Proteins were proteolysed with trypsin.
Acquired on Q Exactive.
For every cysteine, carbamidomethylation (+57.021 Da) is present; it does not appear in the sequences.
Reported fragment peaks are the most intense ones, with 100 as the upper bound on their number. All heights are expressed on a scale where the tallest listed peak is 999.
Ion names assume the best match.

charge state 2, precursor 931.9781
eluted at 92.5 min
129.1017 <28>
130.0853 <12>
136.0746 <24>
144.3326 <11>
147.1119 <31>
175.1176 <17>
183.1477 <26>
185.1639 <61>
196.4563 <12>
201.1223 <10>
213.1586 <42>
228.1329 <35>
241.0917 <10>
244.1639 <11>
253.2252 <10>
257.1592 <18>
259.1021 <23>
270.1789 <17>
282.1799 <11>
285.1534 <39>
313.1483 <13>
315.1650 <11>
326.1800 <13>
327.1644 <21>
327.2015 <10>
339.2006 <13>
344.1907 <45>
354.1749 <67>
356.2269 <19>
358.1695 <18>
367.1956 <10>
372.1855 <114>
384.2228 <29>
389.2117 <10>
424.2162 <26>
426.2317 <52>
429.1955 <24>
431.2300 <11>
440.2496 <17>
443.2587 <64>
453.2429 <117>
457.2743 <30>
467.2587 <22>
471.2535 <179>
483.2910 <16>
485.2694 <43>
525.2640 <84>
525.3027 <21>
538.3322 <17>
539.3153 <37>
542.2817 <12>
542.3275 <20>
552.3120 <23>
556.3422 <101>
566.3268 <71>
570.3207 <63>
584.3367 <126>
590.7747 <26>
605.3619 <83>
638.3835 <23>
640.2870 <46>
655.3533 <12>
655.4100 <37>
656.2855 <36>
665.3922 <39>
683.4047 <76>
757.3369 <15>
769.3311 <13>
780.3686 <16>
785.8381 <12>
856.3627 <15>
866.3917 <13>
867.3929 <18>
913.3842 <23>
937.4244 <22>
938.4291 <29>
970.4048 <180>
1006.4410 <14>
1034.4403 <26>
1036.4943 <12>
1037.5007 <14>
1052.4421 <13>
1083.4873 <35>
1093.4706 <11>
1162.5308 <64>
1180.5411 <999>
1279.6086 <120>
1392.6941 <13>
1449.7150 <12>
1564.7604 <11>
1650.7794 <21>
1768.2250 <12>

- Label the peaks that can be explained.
  - y1, 147.1119
- y3, 367.1956
- y4, 424.2162
- y5, 525.2640
- y6, 640.2870
- y7, 769.3311
- y8, 856.3627
- y9, 913.3842
- y10, 970.4048
- y11, 1083.4873
- y12, 1180.5411
- y12++, 590.7747
- y13, 1279.6086
- y14, 1392.6941
- y15, 1449.7150
- y18, 1650.7794
- b2, 213.1586
- b6, 471.2535
- b7, 584.3367
- b8, 683.4047
- y1-H2O, 129.1017
- y1-NH3, 130.0853
- y12-H2O, 1162.5308
- b3-H2O, 282.1799
- b4-H2O, 339.2006
- b6-H2O, 453.2429
- b7-H2O, 566.3268
- b8-H2O, 665.3922
- a2, 185.1639
- a6, 443.2587
- a7, 556.3422
- a8, 655.4100
- int LS, 201.1223
- int GGL, 228.1329
- int SGGG, 259.1021
- int GLV, 270.1789
- int GGGL, 285.1534
- int LSGG, 315.1650
- int GGLV, 327.2015
- Imm-Y, 136.0746

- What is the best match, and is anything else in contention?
  VLSGGGLVPIGGSEDTGGYK
Confidence: 0.99

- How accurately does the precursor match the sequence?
  The deviation from the calculated m/z of 931.9784 is -0.3 ppm.

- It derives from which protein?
  Uncharacterized oxidoreductase YjmC-like (LOC115587339, A0A671UD72), residues 217 to 236.

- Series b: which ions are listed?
  b2, b6, b7 and b8.